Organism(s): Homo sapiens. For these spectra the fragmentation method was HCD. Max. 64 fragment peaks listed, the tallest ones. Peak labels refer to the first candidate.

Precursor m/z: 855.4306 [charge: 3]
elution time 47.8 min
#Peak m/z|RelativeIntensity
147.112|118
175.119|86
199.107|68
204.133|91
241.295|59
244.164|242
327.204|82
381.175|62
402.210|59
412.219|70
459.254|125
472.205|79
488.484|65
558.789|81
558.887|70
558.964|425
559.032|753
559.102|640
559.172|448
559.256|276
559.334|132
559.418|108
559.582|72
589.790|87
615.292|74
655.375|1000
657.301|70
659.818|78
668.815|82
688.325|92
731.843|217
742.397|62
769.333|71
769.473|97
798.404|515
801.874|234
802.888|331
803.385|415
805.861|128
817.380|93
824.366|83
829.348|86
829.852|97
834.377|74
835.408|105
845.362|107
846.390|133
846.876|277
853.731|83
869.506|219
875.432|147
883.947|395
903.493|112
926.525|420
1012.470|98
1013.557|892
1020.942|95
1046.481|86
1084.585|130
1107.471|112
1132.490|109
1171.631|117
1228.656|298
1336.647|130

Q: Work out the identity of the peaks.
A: {"y6": 655.38, "y10": 1013.56, "b8": 798.40, "y9": 926.53, "y19²⁺": 883.95, "y13": 1228.66, "y2": 244.16, "y8": 869.51, "b16-H2O²⁺": 731.84, "y19-NH3²⁺": 875.43, "y11": 1084.59, "b14": 1336.65, "y4": 459.25, "y1": 147.11, "y12": 1171.63, "y18²⁺": 835.41, "b15-H2O²⁺": 688.33, "b12²⁺": 589.79, "b14²⁺": 668.82, "b3": 327.20, "internal PESAS": 472.21, "b14-H2O²⁺": 659.82, "internal PVSQ": 412.22, "b2": 199.11, "internal PPAD": 381.18}

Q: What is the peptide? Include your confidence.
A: PTKPESASPPADGTGSASGTLPVSQPK (0.99)

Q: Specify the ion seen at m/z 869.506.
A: The m/z 869.506 peak is y8, meaning the last 8 residues (TLPVSQPK), charge 1+.

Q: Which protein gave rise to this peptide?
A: Ubiquitin carboxyl-terminal hydrolase 10 (USP10, Q14694), residues 314 to 340.

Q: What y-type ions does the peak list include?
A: y1, y2, y4, y6, y8, y9, y10, y11, y12, y13, y18 and y19.

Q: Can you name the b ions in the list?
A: b2, b3, b8, b12 and b14.